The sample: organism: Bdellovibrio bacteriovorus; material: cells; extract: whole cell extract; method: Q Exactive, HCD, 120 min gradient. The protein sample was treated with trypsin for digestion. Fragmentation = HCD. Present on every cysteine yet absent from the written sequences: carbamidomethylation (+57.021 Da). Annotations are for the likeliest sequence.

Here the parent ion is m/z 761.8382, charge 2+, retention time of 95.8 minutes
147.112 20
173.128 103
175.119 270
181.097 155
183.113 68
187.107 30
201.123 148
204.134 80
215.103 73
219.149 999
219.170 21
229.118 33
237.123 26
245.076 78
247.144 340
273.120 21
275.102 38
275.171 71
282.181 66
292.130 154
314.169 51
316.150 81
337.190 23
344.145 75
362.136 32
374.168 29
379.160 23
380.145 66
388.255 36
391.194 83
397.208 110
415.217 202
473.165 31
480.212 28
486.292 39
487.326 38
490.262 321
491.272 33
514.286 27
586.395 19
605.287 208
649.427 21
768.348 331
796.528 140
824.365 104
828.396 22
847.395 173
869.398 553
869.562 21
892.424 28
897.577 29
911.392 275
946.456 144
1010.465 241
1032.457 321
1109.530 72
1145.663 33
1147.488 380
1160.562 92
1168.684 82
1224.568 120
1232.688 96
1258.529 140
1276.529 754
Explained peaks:
ion	m/z
y1 +R	175.119
y3 +TD	391.194
y4 +V	490.262
y5 +D	605.287
y6 +Y	768.348
y7 +T	869.398
y8 +Y	1032.457
y9 +D	1147.488
y10 +E	1276.529
b2 +FV	247.144
y2-NH3	273.120
y3-NH3	374.168
y10-H2O	1258.529
a2	219.149
int. VT-CO	173.128
int. VT-H2O	183.113
int. DV-CO	187.107
int. VT	201.123
int. DV	215.103
int. VE	229.118
int. ED	245.076
int. DVT	316.150
int. VED	344.145
int. DYT-H2O	362.136
int. DYT	380.145
Best match: FVEDYTYDVTDR
Certainty: 0.99
PTMs: none
Monoisotopic mass: 1521.6624 Da
Error: -0.3 ppm
Share of listed intensity explained: 65%
Backbone bonds with an ion: 9 of 11
From protein: Maltoporin (B9G79_12595, A0A1Z3NA43)
Organism: Bdellovibrio bacteriovorus
Observed mass: 1521.662 Da
Order taken from the database: F1-V2, T10-D11